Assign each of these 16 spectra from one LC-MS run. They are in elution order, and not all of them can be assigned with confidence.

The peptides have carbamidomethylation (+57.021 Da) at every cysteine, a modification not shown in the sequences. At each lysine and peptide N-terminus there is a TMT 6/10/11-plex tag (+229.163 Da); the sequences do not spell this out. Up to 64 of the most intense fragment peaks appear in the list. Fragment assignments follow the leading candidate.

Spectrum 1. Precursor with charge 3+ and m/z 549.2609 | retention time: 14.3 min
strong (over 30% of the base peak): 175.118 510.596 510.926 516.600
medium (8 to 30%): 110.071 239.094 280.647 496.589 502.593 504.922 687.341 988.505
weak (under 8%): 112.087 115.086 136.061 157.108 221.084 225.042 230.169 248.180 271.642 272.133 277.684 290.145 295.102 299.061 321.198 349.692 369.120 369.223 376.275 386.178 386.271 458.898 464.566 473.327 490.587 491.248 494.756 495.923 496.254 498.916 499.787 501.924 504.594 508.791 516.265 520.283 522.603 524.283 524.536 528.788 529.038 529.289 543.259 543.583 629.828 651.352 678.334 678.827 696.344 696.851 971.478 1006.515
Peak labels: imm(R-NH3) at 112.09, y(1)-H2O at 157.11, y(1) at 175.12, cleaved tag at 230.17, y(4)-H2O++ at 271.64, y(2)-H2O at 272.13, b(3)-H3PO4++ at 277.68, y(4)++ at 280.65, y(2) at 290.15, b(4)-H3PO4++ at 321.20, int. DNR at 386.18, b(1) at 386.27, b(7)-H3PO4++ at 494.76, p-H3PO4+++ at 516.60, p-H2O+++ at 543.26, p-NH3+++ at 543.58, b(9)-H3PO4++ at 629.83, b(10)-H3PO4++ at 687.34, b(7)-H3PO4 at 988.51
Rank 1: RVS[Phospho]SMTDNRDR
Assignment confidence: high, 85%
Runners-up: RVSS[Phospho]MTDNRDR (very low, 15%)

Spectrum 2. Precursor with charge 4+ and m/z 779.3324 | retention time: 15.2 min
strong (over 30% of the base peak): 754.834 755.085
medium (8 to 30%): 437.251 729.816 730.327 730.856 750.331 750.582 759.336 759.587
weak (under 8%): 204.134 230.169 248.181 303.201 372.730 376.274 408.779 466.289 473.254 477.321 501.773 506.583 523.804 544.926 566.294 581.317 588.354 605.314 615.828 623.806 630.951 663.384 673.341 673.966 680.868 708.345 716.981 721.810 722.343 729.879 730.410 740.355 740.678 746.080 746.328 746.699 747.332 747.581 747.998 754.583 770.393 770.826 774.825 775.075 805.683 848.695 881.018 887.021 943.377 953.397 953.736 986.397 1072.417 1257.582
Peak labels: cleaved tag at 230.17, y(4)++ at 372.73, y(1) at 376.27, y(5)++ at 437.25, b(3)-H3PO4 at 473.25, y(6)++ at 501.77, y(10)+++ at 506.58, y(11)+++ at 544.93, y(7)++ at 566.29, y(3) at 588.35, y(8)++ at 623.81, y(13)+++ at 630.95, y(14)+++ at 673.97, y(15)+++ at 716.98, p-H3PO4++++ at 754.83, p-H3PO4++++ M+1 at 755.09, p-H2O++++ at 774.83, p-NH3++++ at 775.08, y(17)+++ at 805.68, y(18)+++ at 848.70, b(14)-H3PO4++ at 943.38, b(16)-H3PO4++ at 1072.42
Rank 1: S[Phospho]SSEHEEEEEDRDDEEERPDK
Assignment confidence: low, 40%
Runners-up: SSS[Phospho]EHEEEEEDRDDEEERPDK (very low, 30%); SS[Phospho]SEHEEEEEDRDDEEERPDK (very low, 30%)

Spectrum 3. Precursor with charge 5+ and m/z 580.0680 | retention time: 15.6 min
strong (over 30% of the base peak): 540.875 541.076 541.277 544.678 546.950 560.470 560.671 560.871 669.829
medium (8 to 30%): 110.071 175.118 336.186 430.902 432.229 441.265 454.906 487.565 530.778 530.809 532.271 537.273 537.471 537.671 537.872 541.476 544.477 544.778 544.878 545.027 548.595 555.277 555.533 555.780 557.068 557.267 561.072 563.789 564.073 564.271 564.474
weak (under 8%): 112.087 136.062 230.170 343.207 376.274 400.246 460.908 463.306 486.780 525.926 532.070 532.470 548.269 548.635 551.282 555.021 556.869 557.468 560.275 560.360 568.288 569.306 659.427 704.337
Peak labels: imm(H) at 110.07, imm(R-NH3) at 112.09, y(1) at 175.12, cleaved tag at 230.17, b(4)-H3PO4++ at 336.19, y(3) at 343.21, b(2) at 432.23, y(9)-NH3++ at 555.28, p-H3PO4^5 at 560.47, p-H3PO4^5 M+1 at 560.67, p-H3PO4^5 M+2 at 560.87, p-H3PO4^5 M+3 at 561.07, y(9)++ at 563.79, y(5) at 569.31, y(11)++ at 669.83, y(12)-H3PO4++ at 704.34
Rank 1: SDRT[Phospho]LDRTHS[Phospho]PDTHYRPEPAR
Assignment confidence: moderate, 65%
Runners-up: SDRTLDRT[Phospho]HS[Phospho]PDTHYRPEPAR (very low, 10%); S[Phospho]DRTLDRTHS[Phospho]PDTHYRPEPAR (very low, 10%)

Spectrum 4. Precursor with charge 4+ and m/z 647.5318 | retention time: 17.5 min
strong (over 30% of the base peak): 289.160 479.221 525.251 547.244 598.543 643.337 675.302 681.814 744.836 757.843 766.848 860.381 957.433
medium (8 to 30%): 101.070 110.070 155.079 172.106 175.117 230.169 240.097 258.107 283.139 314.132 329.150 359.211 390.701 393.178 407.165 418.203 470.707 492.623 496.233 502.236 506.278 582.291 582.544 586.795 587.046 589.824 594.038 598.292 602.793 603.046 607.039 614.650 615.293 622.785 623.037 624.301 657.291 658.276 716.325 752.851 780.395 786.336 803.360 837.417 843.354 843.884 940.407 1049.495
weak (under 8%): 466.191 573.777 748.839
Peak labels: imm(Q) at 101.07, imm(H) at 110.07, int. GP at 155.08, y(1) at 175.12, cleaved tag at 230.17, int. QE-H2O at 240.10, int. QE at 258.11, int. PGQ at 283.14, y(2) at 289.16, int. DPT at 314.13, y(5)-H2O++ at 329.15, b(1) at 359.21, b(4)++ at 390.70, y(6)-H2O++ at 393.18, int. HGPD at 407.17, y(3) at 418.20, y(8)-NH3++ at 470.71, y(8)++ at 479.22, b(2) at 506.28, b(7)++ at 525.25, y(4) at 547.24, b(8)++ at 573.78, b(9)-H2O++ at 615.29, p-H3PO4++++ at 623.04, b(9)++ at 624.30, b(3) at 643.34, y(5)-H2O at 657.29, y(5)-NH3 at 658.28, y(5) at 675.30, b(10)++ at 681.81, b(11)-H3PO4++ at 716.33, b(12)-H3PO4++ at 766.85, b(4) at 780.40, y(6)-NH3 at 786.34, y(6) at 803.36, b(5) at 837.42, y(7)-NH3 at 843.35, b(14)-H3PO4++ at 843.88, y(7) at 860.38, y(8)-NH3 at 940.41, y(8) at 957.43, b(7) at 1049.50
Rank 1: EFHHGPDPTDS[Phospho]TPGQQEENR
Assignment confidence: moderate, 70%
Runners-up: EFHHGPDPTDST[Phospho]PGQQEENR (very low, 25%)

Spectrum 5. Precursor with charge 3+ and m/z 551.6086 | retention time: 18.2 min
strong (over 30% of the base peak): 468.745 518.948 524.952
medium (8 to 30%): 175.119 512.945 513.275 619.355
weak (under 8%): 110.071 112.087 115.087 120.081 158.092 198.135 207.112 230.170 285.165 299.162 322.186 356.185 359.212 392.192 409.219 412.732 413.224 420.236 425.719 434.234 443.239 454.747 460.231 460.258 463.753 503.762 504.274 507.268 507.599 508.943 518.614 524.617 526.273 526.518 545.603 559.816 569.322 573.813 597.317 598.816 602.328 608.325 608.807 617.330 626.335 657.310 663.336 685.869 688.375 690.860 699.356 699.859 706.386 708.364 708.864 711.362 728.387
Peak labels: imm(H) at 110.07, imm(R-NH3) at 112.09, imm(F) at 120.08, y(1)-NH3 at 158.09, y(1) at 175.12, cleaved tag at 230.17, b(3)++ at 299.16, y(2) at 322.19, b(4)++ at 356.19, b(1) at 359.21, y(3)-NH3 at 392.19, y(3) at 409.22, b(5)-NH3++ at 425.72, b(5)++ at 434.23, b(2) at 460.26, b(6)-H3PO4++ at 468.75, p-H3PO4+++ at 518.95, p-H2O+++ at 545.60, a(3) at 569.32, b(8)-H3PO4++ at 573.81, b(3) at 597.32, y(10)-H3PO4++ at 598.82, y(5)-NH3 at 602.33, b(9)-H3PO4++ at 617.33, y(5) at 619.36, b(9)-H2O++ at 657.31, y(6)-H3PO4 at 688.38, b(10)-H3PO4++ at 690.86, b(4) at 711.36
Rank 1: ETHNRS[Phospho]PISFR
Assignment confidence: very high, 99%
Runners-up: none in contention

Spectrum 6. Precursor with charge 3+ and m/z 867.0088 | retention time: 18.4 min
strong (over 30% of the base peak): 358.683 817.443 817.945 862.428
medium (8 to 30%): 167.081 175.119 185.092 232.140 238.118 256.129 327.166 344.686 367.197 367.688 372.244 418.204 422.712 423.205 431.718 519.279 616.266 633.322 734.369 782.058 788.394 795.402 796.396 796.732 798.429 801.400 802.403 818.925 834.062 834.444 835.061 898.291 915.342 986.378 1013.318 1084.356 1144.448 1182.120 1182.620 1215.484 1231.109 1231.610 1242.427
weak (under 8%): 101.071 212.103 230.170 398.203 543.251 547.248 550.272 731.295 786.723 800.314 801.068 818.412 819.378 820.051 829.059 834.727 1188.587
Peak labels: imm(Q) at 101.07, y(1) at 175.12, cleaved tag at 230.17, y(2) at 232.14, int. PSA-H2O at 238.12, int. PSA at 256.13, int. TQP at 327.17, b(2) at 372.24, int. PSAAA at 398.20, y(4) at 418.20, b(3) at 519.28, y(5) at 547.25, y(6)-H3PO4 at 616.27, b(4) at 633.32, y(7)-H3PO4 at 731.30, b(5) at 734.37, b(6)-CH4SO at 798.43, b(6) at 862.43, y(8)-H3PO4 at 898.29, y(9)-H3PO4 at 1013.32, y(10)-H3PO4 at 1084.36, b(10) at 1188.59, y(12)-H3PO4 at 1242.43
Rank 1: AAM[Oxidation]NTQPSAAAGTADS[Phospho]DS[Phospho]EGEGR
Assignment confidence: very high, 99%
Runners-up: none in contention

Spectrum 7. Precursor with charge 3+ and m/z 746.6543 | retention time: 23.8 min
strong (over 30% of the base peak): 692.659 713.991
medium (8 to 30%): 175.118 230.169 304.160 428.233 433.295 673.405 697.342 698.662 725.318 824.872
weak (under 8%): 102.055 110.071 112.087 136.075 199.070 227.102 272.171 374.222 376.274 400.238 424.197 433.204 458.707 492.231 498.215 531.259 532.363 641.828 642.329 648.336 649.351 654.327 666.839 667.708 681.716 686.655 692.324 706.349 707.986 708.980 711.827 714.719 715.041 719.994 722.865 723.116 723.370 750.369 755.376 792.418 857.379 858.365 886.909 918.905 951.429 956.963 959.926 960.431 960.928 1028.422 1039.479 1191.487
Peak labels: imm(E) at 102.06, imm(R-NH3) at 112.09, imm(Y) at 136.08, y(1) at 175.12, cleaved tag at 230.17, y(2) at 304.16, y(6)++ at 424.20, b(2)-CH4SO at 428.23, y(3) at 433.20, y(7)-H3PO4++ at 458.71, b(2) at 492.23, b(4)-CH4SO at 654.33, y(11)-H3PO4++ at 711.83, p-H3PO4+++ at 713.99, p-CH4SO+++ at 725.32, b(5)-CH4SO at 755.38, y(13)-H3PO4++ at 824.87, b(13)-H3PO4++ at 918.91
Rank 1: M[Oxidation]DPETLYES[Phospho]REEEER
Assignment confidence: high, 95%
Runners-up: none in contention

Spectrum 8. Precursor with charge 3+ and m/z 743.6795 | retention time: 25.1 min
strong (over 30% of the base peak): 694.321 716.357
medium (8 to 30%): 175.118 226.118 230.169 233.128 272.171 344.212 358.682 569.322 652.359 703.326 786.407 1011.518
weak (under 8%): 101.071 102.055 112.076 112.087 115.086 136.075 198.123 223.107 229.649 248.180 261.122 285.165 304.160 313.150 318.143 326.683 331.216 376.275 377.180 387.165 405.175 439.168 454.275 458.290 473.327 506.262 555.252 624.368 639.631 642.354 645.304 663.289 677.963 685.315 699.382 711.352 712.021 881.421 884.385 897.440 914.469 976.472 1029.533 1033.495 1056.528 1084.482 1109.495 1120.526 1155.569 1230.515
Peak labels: imm(Q) at 101.07, imm(R-NH3) at 112.09, imm(Y) at 136.08, y(1) at 175.12, int. PQ-CO at 198.12, int. PQ at 226.12, cleaved tag at 230.17, int. PY-CO at 233.13, int. PY at 261.12, y(2) at 272.17, int. SPQ at 313.15, int. PYG at 318.14, b(1) at 344.21, int. PYGS at 405.18, y(3) at 439.17, y(4)-H3PO4 at 454.28, y(10)-H3PO4++ at 506.26, y(10)++ at 555.25, b(3) at 569.32, y(6)-H3PO4 at 642.35, b(4)-CH4SO at 652.36, y(7)-H3PO4 at 699.38, b(4) at 716.36, y(8)-H3PO4 at 786.41, y(8) at 884.39, y(9)-H3PO4 at 914.47, b(6) at 976.47, y(10)-H3PO4 at 1011.52, b(7) at 1033.50, b(8)-CH4SO at 1056.53, y(10) at 1109.50, b(8) at 1120.53, y(12)-H3PO4 at 1155.57
Rank 1: NPQM[Oxidation]PYGSPQSGSTLS[Phospho]PR
Assignment confidence: very high, 98%
Runners-up: none in contention

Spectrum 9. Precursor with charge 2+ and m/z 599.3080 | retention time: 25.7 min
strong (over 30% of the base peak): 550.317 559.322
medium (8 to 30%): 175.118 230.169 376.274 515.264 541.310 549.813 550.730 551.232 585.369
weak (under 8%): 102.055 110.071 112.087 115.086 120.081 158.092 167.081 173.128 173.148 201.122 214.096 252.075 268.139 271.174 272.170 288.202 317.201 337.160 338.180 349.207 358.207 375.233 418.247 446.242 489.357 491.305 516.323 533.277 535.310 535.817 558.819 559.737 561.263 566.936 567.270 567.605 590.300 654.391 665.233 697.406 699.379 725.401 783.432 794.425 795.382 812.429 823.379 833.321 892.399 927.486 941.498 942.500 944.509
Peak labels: imm(E) at 102.06, imm(R-NH3) at 112.09, y(1)-NH3 at 158.09, int. IS-CO at 173.13, y(1) at 175.12, int. IS at 201.12, cleaved tag at 230.17, y(2)-NH3 at 271.17, y(2) at 288.20, b(1) at 317.20, y(3)-NH3 at 358.21, y(3) at 375.23, a(2) at 418.25, b(2) at 446.24, b(3)-H3PO4 at 515.26, p-H3PO4++ at 550.32, y(5) at 585.37, p-H2O++ at 590.30, y(6)-H3PO4 at 654.39, b(5)-H3PO4 at 725.40, y(7)-H3PO4 at 783.43, a(5) at 795.38, b(6)-H3PO4 at 812.43, b(5) at 823.38, b(6)-H2O at 892.40
Rank 1: SES[Phospho]PISIR
Assignment confidence: very high, 99%
Runners-up: none in contention

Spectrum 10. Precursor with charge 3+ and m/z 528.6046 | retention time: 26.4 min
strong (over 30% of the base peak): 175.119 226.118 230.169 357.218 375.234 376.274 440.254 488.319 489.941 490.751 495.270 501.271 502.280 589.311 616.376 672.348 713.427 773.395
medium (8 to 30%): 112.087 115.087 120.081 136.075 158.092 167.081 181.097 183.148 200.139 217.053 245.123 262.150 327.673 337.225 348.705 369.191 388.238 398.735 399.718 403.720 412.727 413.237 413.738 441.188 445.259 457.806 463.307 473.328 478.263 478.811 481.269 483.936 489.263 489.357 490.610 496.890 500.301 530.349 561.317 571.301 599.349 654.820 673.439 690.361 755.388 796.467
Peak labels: imm(R-NH3) at 112.09, y(1)-NH3 at 158.09, y(1) at 175.12, int. PQ at 226.12, cleaved tag at 230.17, y(2)-NH3 at 245.12, y(2) at 262.15, y(6)-NH3++ at 348.71, y(6)++ at 357.22, y(3) at 375.23, b(2) at 388.24, y(7)-H3PO4++ at 398.74, b(3) at 445.26, y(4) at 488.32, b(4) at 502.28, a(5) at 561.32, b(5)-H2O at 571.30, b(5) at 589.31, y(5)-NH3 at 599.35, y(5) at 616.38, b(6)-H2O at 672.35, b(6) at 690.36, y(6) at 713.43, b(7)-H3PO4 at 773.40, y(7)-H3PO4 at 796.47
Rank 1: ASGGSTT[Phospho]PQILSR
Assignment confidence: very high, 99%
Runners-up: none in contention

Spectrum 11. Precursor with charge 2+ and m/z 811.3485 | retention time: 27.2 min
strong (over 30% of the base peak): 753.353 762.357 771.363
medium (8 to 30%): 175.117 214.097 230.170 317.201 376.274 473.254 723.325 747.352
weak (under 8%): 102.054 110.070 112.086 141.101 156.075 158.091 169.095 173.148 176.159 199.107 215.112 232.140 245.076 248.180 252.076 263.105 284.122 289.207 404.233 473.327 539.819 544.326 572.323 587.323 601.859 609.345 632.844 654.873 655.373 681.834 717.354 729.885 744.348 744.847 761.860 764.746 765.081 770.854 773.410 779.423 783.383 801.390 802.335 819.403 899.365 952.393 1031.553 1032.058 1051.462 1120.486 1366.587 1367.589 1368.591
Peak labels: imm(R-NH3) at 112.09, y(1)-NH3 at 158.09, y(1) at 175.12, y(2)-NH3 at 215.11, cleaved tag at 230.17, y(2) at 232.14, a(1) at 289.21, b(1) at 317.20, b(2) at 404.23, b(3)-H3PO4 at 473.25, b(4)-H3PO4 at 572.32, y(6) at 723.33, p-H3PO4++ at 762.36, b(7)-H3PO4 at 801.39, p-H2O++ at 802.34, b(7) at 899.37, y(9) at 952.39, y(10) at 1051.46, y(11)-H3PO4 at 1120.49
Rank 1: SSS[Phospho]VGGDMCSLGR
Assignment confidence: very high, 98%
Runners-up: none in contention

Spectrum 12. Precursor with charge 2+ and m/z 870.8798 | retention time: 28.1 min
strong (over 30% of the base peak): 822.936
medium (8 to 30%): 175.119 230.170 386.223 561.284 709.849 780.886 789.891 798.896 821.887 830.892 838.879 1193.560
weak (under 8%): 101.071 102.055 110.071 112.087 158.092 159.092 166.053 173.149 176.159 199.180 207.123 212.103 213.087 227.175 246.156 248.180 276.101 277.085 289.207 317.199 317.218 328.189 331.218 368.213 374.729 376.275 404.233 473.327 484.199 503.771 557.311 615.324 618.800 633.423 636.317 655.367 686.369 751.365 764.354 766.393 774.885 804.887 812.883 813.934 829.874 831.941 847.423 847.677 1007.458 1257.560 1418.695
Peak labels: imm(E) at 102.06, imm(R-NH3) at 112.09, y(1)-NH3 at 158.09, y(1) at 175.12, cleaved tag at 230.17, a(1) at 289.21, b(1) at 317.20, b(2)-H3PO4 at 386.22, b(2) at 484.20, b(4)-H3PO4 at 636.32, p-H3PO4++ at 821.89, y(8) at 1007.46, y(10) at 1257.56
Rank 1: SS[Phospho]YSPCEVSPYR
Assignment confidence: low, 45%
Runners-up: SSYS[Phospho]PCEVSPYR (low, 40%)

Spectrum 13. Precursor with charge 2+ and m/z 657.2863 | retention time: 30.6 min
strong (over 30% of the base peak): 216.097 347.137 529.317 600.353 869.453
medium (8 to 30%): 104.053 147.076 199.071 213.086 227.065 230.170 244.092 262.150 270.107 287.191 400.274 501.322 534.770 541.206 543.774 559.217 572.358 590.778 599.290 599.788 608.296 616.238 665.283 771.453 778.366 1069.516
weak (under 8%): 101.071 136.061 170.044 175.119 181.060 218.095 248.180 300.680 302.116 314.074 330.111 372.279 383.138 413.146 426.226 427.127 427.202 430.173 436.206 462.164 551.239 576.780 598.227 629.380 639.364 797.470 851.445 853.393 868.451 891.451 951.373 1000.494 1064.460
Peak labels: imm(Q) at 101.07, imm(M) at 104.05, y(1) at 147.08, int. PD at 213.09, y(2)-H3PO4 at 216.10, cleaved tag at 230.17, int. GPD at 270.11, b(1) at 287.19, y(2) at 314.07, y(3)-H3PO4 at 347.14, a(2) at 372.28, b(2) at 400.27, y(4)-H3PO4 at 462.16, a(3) at 501.32, b(3) at 529.32, y(5)-H3PO4 at 559.22, a(4) at 572.36, b(4) at 600.35, p-H3PO4++ at 608.30, y(6)-H3PO4 at 616.24, b(5)-H2O at 639.36, b(7)-H2O at 851.45, b(7) at 869.45, b(8) at 1000.49, b(9)-H3PO4 at 1069.52
Rank 1: GLEAGPDMS[Phospho]Q
Assignment confidence: very high, 99%
Runners-up: none in contention

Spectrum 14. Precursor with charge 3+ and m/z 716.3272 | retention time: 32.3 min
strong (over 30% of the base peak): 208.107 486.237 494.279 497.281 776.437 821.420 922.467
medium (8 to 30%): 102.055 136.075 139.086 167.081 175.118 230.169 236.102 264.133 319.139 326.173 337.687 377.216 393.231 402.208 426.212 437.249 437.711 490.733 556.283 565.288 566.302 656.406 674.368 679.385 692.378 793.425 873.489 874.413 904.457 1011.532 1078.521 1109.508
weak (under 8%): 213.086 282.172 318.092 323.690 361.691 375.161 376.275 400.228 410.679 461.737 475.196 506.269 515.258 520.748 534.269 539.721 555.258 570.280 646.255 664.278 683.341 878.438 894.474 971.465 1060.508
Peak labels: imm(E) at 102.06, imm(Y) at 136.08, y(1) at 175.12, cleaved tag at 230.17, b(1) at 393.23, y(3) at 400.23, y(8)-H3PO4++ at 437.25, y(7)++ at 437.71, int. S[Phospho]PPL at 475.20, y(8)++ at 486.24, b(2) at 494.28, y(4) at 497.28, y(9)-H3PO4++ at 520.75, y(5)-H3PO4 at 566.30, y(5) at 664.28, b(4)-H2O at 674.37, y(6)-H3PO4 at 679.39, b(4) at 692.38, y(7)-H3PO4 at 776.44, a(5) at 793.43, b(5) at 821.42, y(8)-H3PO4 at 873.49, y(7) at 874.41, a(6) at 894.47, b(6)-H2O at 904.46, b(6) at 922.47, y(8) at 971.47, b(8)-H3PO4 at 1078.52
Rank 1: YTPTETSS[Phospho]PPLS[Phospho]PPQR
Assignment confidence: high, 95%
Runners-up: none in contention

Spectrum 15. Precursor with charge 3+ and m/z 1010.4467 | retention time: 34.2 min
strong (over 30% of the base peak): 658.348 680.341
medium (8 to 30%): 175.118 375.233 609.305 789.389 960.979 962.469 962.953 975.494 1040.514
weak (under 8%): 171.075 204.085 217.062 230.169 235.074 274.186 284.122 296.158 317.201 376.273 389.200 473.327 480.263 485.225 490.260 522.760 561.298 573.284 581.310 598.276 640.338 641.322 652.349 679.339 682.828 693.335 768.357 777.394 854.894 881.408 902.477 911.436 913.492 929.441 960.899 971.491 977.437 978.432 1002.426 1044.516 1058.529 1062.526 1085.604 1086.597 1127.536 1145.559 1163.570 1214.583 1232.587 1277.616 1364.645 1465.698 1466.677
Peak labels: y(1) at 175.12, int. SM[Oxidation]-H2O at 217.06, cleaved tag at 230.17, int. SM[Oxidation] at 235.07, y(2) at 274.19, int. PAD at 284.12, int. PPT at 296.16, b(1) at 317.20, y(3) at 375.23, b(2) at 480.26, y(4) at 490.26, y(5) at 561.30, y(11)-H3PO4++ at 573.28, a(3) at 581.31, b(3) at 609.31, y(6)-H2O at 640.34, y(6)-NH3 at 641.32, a(4) at 652.35, y(6) at 658.35, b(4) at 680.34, b(5) at 777.39, y(7) at 789.39, y(8) at 902.48, y(9)-H3PO4 at 971.49, b(7) at 975.49, b(8)-H2O at 1044.52, y(10)-H3PO4 at 1058.53, b(8) at 1062.53, b(9)-H2O at 1145.56, b(9) at 1163.57, y(12)-H3PO4 at 1232.59, b(10) at 1277.62, b(11) at 1364.65, b(12) at 1465.70
Rank 1: SYEAPPTSTNSTSM[Oxidation]SSSS[Phospho]LMPADTVR
Assignment confidence: moderate, 70%
Runners-up: SYEAPPTSTNSTSM[Oxidation]SSS[Phospho]SLMPADTVR (very low, 25%)

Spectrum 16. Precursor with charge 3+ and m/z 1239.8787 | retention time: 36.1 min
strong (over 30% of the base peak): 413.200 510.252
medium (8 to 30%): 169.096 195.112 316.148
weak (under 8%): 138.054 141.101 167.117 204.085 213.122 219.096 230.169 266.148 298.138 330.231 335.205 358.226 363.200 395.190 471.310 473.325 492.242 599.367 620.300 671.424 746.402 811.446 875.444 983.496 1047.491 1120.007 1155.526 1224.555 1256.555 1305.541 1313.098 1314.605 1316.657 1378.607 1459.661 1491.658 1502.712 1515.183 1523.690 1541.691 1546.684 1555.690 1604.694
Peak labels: int. PA-CO at 141.10, int. PP-CO at 167.12, int. PA at 169.10, int. PP at 195.11, y(2) at 219.10, cleaved tag at 230.17, int. PPA at 266.15, y(3)-H2O at 298.14, y(3) at 316.15, a(1) at 330.23, b(1) at 358.23, int. PPPA at 363.20, y(4)-H2O at 395.19, y(4) at 413.20, b(2) at 471.31, y(5)-H2O at 492.24, y(5) at 510.25, b(3) at 599.37, y(6)-H2O at 620.30, b(4) at 746.40, b(5)-CH4SO at 811.45, b(5) at 875.44, b(7)-CH4SO at 983.50, b(7) at 1047.49, b(16)-H3PO4++ at 1120.01, b(17)-H3PO4++ at 1155.53, b(19)-H3PO4++ at 1256.56, b(19)++ at 1305.54, b(20)-H3PO4++ at 1313.10, b(10)-H3PO4 at 1378.61, b(23)-H3PO4++ at 1491.66, b(24)-H3PO4++ at 1555.69
Rank 1: QLQM[Oxidation]EGDFS[Phospho]DDDADSKASDLNENQPPPAE
Assignment confidence: moderate, 65%
Runners-up: QLQM[Oxidation]EGDFSDDDADS[Phospho]KASDLNENQPPPAE (very low, 30%)

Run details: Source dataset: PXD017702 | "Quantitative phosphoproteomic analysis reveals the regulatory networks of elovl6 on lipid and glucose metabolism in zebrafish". The sample under study is from Danio rerio. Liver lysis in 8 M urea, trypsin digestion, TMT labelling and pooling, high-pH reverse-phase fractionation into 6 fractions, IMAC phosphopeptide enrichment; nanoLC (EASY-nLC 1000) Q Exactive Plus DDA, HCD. Experimental condition: material: liver; extract: IMAC phosphopeptide enrichment; tmt mix: wild type and elovl6 knockout livers. Cleaved with trypsin. The fragmentation method was HCD, and the measurements were made on Q Exactive Plus.